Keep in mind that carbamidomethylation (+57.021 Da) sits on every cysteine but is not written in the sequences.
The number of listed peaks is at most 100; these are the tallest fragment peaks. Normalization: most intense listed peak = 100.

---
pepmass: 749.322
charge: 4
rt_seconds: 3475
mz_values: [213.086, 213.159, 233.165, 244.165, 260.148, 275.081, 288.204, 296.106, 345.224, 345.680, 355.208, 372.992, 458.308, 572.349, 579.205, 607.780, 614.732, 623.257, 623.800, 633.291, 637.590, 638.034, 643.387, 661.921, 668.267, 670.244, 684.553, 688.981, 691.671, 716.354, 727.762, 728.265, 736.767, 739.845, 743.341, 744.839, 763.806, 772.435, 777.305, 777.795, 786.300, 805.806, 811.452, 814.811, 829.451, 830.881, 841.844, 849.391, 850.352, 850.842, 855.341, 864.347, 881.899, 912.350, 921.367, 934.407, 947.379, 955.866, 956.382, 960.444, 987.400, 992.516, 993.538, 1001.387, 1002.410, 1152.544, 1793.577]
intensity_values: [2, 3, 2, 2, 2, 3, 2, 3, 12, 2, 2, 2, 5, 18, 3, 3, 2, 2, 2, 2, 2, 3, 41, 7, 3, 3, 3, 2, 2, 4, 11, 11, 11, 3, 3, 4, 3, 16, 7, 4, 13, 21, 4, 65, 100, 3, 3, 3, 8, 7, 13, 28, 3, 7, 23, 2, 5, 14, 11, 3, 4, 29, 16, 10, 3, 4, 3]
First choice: EWGSHNCYHGEDVGVNCYGEANLGLR as its M+1 isotope 90%
Mods: only the fixed ones
Chemical formula: C126H181N39O43S2
Monoisotopic mass: 2992.2617 Da
Share of listed intensity explained: 71%
Bonds covered: 14 of 25
Source protein: Scavenger receptor cysteine-rich type 1 protein M160 (CD163L1, Q9NR16)
Residues: 131-156
Protein's organism: Homo sapiens
Observed mass: 2993.259 Da (M+1 peak)
Residues the ladder does not order: E1-G10, E11-D12, L25-R26
Annotated peaks: 829.451: y_8; 814.811: b_14²⁺; 643.387: y_6; 992.516: y_9; 864.347: b_15²⁺; 921.367: b_16²⁺; 805.806: b_14-H2O²⁺; 572.349: y_5; 772.435: y_7; 855.341: b_15-H2O²⁺; 786.300: b_13²⁺; 345.224: y_3; 728.265: b_12-H2O²⁺ M+1; 727.762: b_12-H2O²⁺; 736.767: b_12²⁺; 1001.387: b_17²⁺; 458.308: y_4; 1152.544: y_10; 777.795: b_13-NH3²⁺; 275.081: int NC; 670.244: b_11-H2O²⁺; 288.204: y_2; 614.732: b_10²⁺

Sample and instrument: The biological material was derived from Homo sapiens. Conditions of this sample: material: colon mucosal biopsy (sigmoid colon); clinical group: healthy; treatment: snap frozen; time: 0 min before stabilization; method: label-free nanoLC-MS/MS, Q Exactive Plus, positive HCD. Digest: trypsin. Fragmentation type: HCD.